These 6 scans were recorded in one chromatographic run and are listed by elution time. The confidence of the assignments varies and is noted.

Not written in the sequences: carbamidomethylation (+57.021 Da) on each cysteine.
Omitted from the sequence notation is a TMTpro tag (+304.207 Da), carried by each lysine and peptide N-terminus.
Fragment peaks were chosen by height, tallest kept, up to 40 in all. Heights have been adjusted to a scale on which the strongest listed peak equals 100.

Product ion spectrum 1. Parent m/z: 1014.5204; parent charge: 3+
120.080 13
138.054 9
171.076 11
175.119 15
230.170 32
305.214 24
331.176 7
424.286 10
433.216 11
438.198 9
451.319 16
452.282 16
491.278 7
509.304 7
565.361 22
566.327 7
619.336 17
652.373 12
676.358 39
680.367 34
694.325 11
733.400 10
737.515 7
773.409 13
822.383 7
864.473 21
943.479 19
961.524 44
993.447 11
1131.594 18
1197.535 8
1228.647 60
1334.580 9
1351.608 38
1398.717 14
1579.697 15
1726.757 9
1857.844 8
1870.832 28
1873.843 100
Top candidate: GEQGPP[+15.9949]GPTGFQGLP[+15.9949]GPP[+15.9949]GPP[+15.9949]GEGGK
Assignment confidence: 40%
Annotation: 1228.647 y10; 961.524 y7; 676.358 b4; 305.214 whole tag; 565.361 y3; 864.473 y6; 943.479 b7; 1131.594 y9; 619.336 b3; 451.319 y1; 1398.717 y12; 773.409 b5; 120.080 immonium F; 438.198 int P[+15.9949]GPP[+15.9949]G; 491.278 b2

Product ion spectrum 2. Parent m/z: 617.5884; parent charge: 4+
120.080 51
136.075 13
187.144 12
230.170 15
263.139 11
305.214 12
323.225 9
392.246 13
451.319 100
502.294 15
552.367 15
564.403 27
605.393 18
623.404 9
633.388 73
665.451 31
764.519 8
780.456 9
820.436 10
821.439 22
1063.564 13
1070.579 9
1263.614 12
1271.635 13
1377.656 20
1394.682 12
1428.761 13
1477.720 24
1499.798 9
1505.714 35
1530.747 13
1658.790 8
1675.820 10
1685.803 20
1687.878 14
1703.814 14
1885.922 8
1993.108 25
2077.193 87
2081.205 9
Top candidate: SQIFSTASDNQPTVTIK with a sodium ion in place of a proton (+21.982 Da); the site is not settled
Assignment confidence: 90%
Annotation: 451.319 y1; 633.388 b3; 120.080 immonium F; 1505.714 b11; 665.451 y3; 564.403 y2; 1477.720 a11; 1377.656 b10; 1685.803 b13-H2O; 605.393 a3; 502.294 b2-H2O; 1687.878 y13; 1703.814 b13; 1428.761 y10; 392.246 b1; 305.214 whole tag; 1263.614 b9; 1675.820 a13; 780.456 b4; 1499.798 y11; 1885.922 b15-H2O; 764.519 y4

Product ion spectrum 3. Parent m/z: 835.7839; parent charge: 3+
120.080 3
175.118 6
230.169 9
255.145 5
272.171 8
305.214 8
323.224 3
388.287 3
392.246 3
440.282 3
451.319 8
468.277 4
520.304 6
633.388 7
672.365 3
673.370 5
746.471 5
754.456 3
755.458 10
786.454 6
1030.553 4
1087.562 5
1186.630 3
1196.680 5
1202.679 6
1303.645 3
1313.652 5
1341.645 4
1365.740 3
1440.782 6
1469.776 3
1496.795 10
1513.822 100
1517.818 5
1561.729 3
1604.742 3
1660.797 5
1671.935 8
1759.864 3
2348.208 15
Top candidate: SQLIVVEEGSEPSELMK + a sodium ion in place of a proton (+21.982 Da) (site open)
Assignment confidence: 90%
Annotation: 305.214 whole tag; 451.319 y1; 633.388 b3; 520.304 b2; 746.471 b4; 1660.797 y12; 1561.729 y11; 392.246 b1; 1759.864 y13; 1303.645 y9

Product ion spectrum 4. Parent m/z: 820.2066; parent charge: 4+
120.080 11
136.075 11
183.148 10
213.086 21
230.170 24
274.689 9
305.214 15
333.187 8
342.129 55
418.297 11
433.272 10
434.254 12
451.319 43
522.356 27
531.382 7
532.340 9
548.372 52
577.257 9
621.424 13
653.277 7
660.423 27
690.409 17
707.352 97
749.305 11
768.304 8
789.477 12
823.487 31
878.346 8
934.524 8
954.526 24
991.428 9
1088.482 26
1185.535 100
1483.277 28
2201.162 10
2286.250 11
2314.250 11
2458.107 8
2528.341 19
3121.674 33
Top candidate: GAVSAVQQELDKESGALVDEVAK + a sodium ion in place of a proton (+21.982 Da) (site open)
Assignment confidence: 40%
Annotation: 451.319 y1; 522.356 y2; 2528.341 b19; 690.409 b5; 305.214 whole tag; 621.424 y3; 789.477 b6; 2314.250 b17; 2286.250 a17; 433.272 b2; 2201.162 b16; 532.340 b3

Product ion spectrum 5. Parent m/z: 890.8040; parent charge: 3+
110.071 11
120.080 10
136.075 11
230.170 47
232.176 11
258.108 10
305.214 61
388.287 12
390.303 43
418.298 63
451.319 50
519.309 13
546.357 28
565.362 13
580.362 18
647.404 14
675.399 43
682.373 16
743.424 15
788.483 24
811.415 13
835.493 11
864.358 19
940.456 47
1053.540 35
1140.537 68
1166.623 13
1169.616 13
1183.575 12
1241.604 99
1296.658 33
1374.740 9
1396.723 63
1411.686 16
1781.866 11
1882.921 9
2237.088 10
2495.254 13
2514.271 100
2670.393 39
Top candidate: not identified

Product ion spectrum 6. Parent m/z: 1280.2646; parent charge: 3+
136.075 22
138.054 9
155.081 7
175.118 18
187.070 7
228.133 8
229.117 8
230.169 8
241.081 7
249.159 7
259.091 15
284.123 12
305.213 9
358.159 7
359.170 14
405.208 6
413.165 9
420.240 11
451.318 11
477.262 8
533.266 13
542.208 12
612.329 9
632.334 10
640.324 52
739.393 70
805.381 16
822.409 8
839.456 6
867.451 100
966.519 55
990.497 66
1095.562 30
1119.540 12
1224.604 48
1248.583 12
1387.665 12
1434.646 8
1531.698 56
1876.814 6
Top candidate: DGYVQVEEYIADLYSEEPGEEEPAW[+3.9949]VQTER
Assignment confidence: 90%
Bonds covered: 20 of 29
Annotation: 867.451 b5; 739.393 b4; 990.497 y8; 1531.698 y13; 966.519 b6; 640.324 b3; 1224.604 b8; 1095.562 b7; 136.075 immonium Y; 175.118 y1; 805.381 y6-NH3; 259.091 int EE; 359.170 int PAW[+3.9949]; 533.266 y4; 284.123 int EPG; 1387.665 b9; 542.208 int PGEEE; 1248.583 y10; 1119.540 y9; 420.240 b1; 632.334 y5; 305.213 whole tag; 413.165 int EEPG; 612.329 a3; 477.262 b2; 229.117 int VE; 228.133 int VQ; 1434.646 y12; 822.409 y6; 187.070 int AD; 358.159 int VEE; 241.081 int EE-H2O; 155.081 int PG; 839.456 a5; 405.208 y3; 1876.814 y16

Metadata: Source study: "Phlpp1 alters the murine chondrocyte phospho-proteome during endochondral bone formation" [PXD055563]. Species sampled: Mus musculus. Sample details: material: chondrocytes; extract: total protein (unenriched); fraction: 10. Protease for the digest: trypsin. The measurements were made on Orbitrap Fusion Lumos.